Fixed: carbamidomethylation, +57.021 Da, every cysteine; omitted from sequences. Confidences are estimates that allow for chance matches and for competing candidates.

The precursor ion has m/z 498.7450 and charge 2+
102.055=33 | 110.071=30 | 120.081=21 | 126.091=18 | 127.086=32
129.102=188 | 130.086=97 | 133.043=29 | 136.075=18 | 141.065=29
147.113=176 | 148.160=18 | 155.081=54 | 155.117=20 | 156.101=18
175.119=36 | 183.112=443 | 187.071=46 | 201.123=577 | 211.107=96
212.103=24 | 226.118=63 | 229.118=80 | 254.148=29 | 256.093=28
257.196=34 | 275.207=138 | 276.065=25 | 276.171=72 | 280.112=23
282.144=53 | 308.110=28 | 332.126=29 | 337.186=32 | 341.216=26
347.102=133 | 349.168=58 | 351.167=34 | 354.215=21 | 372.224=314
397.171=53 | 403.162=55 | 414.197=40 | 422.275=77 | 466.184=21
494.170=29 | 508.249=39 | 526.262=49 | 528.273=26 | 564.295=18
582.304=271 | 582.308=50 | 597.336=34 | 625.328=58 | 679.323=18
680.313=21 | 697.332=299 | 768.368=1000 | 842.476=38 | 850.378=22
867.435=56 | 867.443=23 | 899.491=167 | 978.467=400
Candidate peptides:
* EVADCFKK | secure
PTMs: only the fixed ones
Calculated monoisotopic mass: 995.4746 Da
Matched intensity: 57%
Cleavages seen: 7 of 7
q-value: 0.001
Observed mass: 995.475 Da
Order taken from the database: none
Fragment annotation: a1 102.055, F immonium 120.081, y1-18 129.102, y1-17 130.086, C(cam) immonium 133.043, y1 147.113, internal AD 187.071, a2 201.123, b2-18 211.107, b2 229.118, y2-18 257.196, y2 275.207, internal DC 276.065, internal FK 276.171, b3-18 282.144, internal ADC 347.102, y5^2+ 349.168, b4-18 397.171, y3 422.275, internal ADCF 494.170, y4-18 564.295, y4 582.308, y5-18 679.323, y5-17 680.313, y5 697.332, y6 768.368, b7 850.378, y7 867.443

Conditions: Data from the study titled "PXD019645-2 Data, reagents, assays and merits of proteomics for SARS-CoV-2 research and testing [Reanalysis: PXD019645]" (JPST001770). Enzyme used for proteolysis: trypsin. Mass spectrometer used: Orbitrap Fusion Lumos.